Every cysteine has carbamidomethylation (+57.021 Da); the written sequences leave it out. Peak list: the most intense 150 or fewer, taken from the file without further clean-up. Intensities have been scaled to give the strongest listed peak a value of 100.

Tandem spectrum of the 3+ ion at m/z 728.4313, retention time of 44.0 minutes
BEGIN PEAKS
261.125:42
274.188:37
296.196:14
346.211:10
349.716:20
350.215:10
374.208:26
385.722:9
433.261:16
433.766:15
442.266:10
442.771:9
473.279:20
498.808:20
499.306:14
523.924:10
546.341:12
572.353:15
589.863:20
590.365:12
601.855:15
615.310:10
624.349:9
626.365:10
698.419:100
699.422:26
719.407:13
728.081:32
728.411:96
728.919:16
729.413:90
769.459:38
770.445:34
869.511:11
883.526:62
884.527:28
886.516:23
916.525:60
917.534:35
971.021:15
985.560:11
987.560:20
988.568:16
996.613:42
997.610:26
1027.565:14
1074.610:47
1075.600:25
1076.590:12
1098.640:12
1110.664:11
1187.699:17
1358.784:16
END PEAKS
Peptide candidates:
#1 KAVTSPVSLIISAFAPVLDVR - probable, 90%
Explained intensity: 57%
Cleavages seen: 9 of 20
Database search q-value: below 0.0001
From protein: Phosphoribosylformylglycinamidine synthase (purL, Q1D9V4)
Protein positions: 794-814
Neutral mass: 2182.272 Da
Order taken from the database: K1-S8, P16-D19, V20-R21
Interpreted peaks: 274.19 y2, 698.42 y6, 349.72 y6 2+, 769.46 y7, 916.53 y8, 987.56 y9, 1074.61 y10, 1187.70 y11, 770.45 b8, 385.72 b8 2+, 883.53 b9, 442.27 b9 2+, 996.61 b10, 498.81 b10 2+, 433.26 b9-H2O 2+, 546.34 b11-H2O 2+, 589.86 b12-H2O 2+, 350.22 y6 2+ iso1, 433.77 b9-H2O 2+ iso1, 442.77 b9 2+ iso1, 499.31 b10 2+ iso1, 590.37 b12-H2O 2+ iso1, 699.42 y6 iso1, 884.53 b9 iso1, 917.53 y8 iso1, 988.57 y9 iso1, 997.61 b10 iso1

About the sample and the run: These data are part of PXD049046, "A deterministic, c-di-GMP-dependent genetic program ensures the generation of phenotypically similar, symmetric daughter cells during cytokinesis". Sample species: Myxococcus xanthus. The study asks how the diguanylate cyclase DmxA is recruited to the cell division site in Myxococcus xanthus and how its cytokinesis-timed c-di-GMP burst yields phenotypically similar daughter cells. Proximity labelling with miniTurbo-tagged baits (DmxA, FtsK) versus an sfGFP-miniTurbo control was used in cephalexin-treated cells to find divisome partners. Experimental condition: material: cells; treatment: biotin 100 µM and cephalexin 35 µg/ml; time: 4 h; medium: 1% CTT liquid medium; extract: streptavidin enrichment of biotinylated proteins, on-bead tryptic digest. Proteolytic enzyme: trypsin. The measurements used Orbitrap Exploris 480 as the mass spectrometer and HCD for fragmentation.